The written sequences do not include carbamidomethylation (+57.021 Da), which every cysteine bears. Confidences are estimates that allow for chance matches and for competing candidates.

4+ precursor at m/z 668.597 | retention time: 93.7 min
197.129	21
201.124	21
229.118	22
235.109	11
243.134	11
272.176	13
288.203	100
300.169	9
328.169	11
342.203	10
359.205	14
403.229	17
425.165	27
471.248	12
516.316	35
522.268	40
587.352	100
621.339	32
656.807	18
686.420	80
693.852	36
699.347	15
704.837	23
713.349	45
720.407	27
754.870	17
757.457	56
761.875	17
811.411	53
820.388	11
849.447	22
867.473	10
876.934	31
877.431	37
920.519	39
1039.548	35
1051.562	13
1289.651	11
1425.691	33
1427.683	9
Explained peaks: no assignments
First choice: not identified
Observed mass: 2670.359 Da

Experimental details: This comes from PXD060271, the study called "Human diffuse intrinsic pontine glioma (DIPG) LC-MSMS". The sample was taken from Homo sapiens. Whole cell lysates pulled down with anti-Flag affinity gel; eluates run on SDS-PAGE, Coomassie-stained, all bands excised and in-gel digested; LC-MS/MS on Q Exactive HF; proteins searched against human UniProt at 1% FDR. The digesting enzyme was trypsin. Spectra were acquired by HCD fragmentation; the instrument was Q Exactive HF.